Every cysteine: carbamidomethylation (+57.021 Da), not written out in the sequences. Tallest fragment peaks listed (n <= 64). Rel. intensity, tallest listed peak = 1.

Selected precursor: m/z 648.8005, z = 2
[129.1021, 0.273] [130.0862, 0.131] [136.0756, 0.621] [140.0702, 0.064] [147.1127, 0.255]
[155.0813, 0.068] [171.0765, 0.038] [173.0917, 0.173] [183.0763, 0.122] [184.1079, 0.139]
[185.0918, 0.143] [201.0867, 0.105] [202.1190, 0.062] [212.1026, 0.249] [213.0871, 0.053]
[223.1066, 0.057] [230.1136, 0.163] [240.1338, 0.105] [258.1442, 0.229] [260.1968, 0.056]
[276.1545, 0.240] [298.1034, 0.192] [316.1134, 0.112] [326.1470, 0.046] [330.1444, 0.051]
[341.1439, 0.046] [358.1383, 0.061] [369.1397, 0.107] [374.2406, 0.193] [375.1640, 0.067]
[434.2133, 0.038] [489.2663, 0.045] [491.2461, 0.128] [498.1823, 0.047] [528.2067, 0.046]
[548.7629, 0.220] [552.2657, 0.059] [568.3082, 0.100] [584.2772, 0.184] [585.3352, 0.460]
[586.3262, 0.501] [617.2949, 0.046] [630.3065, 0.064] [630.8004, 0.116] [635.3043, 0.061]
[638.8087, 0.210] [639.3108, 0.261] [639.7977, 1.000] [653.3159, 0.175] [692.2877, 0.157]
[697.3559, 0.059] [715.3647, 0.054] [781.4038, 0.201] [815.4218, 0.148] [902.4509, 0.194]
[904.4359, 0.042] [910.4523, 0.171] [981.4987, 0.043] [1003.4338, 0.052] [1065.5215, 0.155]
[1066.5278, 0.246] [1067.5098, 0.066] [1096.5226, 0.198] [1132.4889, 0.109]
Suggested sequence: EADAEKTFEEK (99%)
Formula: C55H85N13O23 | Theoretical neutral mass: 1295.5881 Da | Mass error: -1.3 ppm | Cleavages seen: 9 of 10 | Residues the ladder does not order: F8-E9
Assignments:
[129.1021, 0.273][y_1-H2O] [130.0862, 0.131][y_1-NH3] [136.0756, 0.621][?] [140.0702, 0.064][?] [147.1127, 0.255][y_1]
[155.0813, 0.068][?] [171.0765, 0.038][?] [173.0917, 0.173][a_2] [183.0763, 0.122][b_2-H2O] [184.1079, 0.139][?]
[185.0918, 0.143][?] [201.0867, 0.105][b_2] [202.1190, 0.062][?] [212.1026, 0.249][?] [213.0871, 0.053][?]
[223.1066, 0.057][?] [230.1136, 0.163][?] [240.1338, 0.105][?] [258.1442, 0.229][y_2-H2O] [260.1968, 0.056][?]
[276.1545, 0.240][y_2] [298.1034, 0.192][b_3-H2O] [316.1134, 0.112][b_3] [326.1470, 0.046][?] [330.1444, 0.051][?]
[341.1439, 0.046][?] [358.1383, 0.061][?] [369.1397, 0.107][b_4-H2O] [374.2406, 0.193][?] [375.1640, 0.067][?]
[434.2133, 0.038][?] [489.2663, 0.045][?] [491.2461, 0.128][y_8++] [498.1823, 0.047][b_5-H2O] [528.2067, 0.046][?]
[548.7629, 0.220][y_9++] [552.2657, 0.059][y_4] [568.3082, 0.100][?] [584.2772, 0.184][y_10++] [585.3352, 0.460][?]
[586.3262, 0.501][?] [617.2949, 0.046][?] [630.3065, 0.064][?] [630.8004, 0.116][?] [635.3043, 0.061][y_5-H2O]
[638.8087, 0.210][?] [639.3108, 0.261][?] [639.7977, 1.000][parent-H2O++] [653.3159, 0.175][y_5] [692.2877, 0.157][?]
[697.3559, 0.059][?] [715.3647, 0.054][?] [781.4038, 0.201][y_6] [815.4218, 0.148][?] [902.4509, 0.194][?]
[904.4359, 0.042][?] [910.4523, 0.171][y_7] [981.4987, 0.043][y_8] [1003.4338, 0.052][b_9-H2O] [1065.5215, 0.155][?]
[1066.5278, 0.246][?] [1067.5098, 0.066][?] [1096.5226, 0.198][y_9] [1132.4889, 0.109][b_10-H2O]

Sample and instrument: The sample was taken from Homo sapiens. These are HCD spectra.